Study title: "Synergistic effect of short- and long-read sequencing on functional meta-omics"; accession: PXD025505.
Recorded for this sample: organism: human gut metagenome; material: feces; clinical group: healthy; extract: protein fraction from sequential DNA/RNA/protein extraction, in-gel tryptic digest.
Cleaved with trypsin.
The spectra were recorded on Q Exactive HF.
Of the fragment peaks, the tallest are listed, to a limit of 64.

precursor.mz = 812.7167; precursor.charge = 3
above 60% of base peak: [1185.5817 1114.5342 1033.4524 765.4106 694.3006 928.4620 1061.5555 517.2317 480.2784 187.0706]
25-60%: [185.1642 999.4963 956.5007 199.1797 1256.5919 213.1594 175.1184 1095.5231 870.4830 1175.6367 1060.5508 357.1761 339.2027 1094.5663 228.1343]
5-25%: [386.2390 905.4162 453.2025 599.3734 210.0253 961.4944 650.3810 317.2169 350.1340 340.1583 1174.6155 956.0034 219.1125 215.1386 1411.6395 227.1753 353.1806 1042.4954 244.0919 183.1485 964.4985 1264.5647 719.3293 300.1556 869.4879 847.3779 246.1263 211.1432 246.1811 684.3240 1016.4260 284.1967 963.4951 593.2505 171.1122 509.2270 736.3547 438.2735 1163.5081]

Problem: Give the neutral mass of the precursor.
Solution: It is 2435.128 Da, since (m/z − 1.00728) × 3 gives that value.

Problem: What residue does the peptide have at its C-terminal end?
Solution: Residue: lysine (K).

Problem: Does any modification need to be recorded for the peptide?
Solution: No.

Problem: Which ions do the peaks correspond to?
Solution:
246.1811 → y2+ +VK
317.2169 → y3+ +A
480.2784 → y4+ +Y
650.3810 → y6+ +AV
765.4106 → y7+ +D
928.4620 → y8+ +Y
999.4963 → y9+ +A
1114.5342 → y10+ +D
1185.5817 → y11+ +A
1256.5919 → y12+ +A
187.0706 → b2+ +DA
350.1340 → b3+ +Y
593.2505 → b5+ +KD
694.3006 → b6+ +T
453.2025 → b8++ +PN
1033.4524 → b9+ +Q
517.2317 → b9++
1016.4260 → b9-NH3+
1163.5081 → b10-NH3+
171.1122 → AV internal
219.1125 → FA internal
340.1583 → PNQ internal

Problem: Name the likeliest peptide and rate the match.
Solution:
- DAYKDTPNQFAADAYDAVYAVK (99%)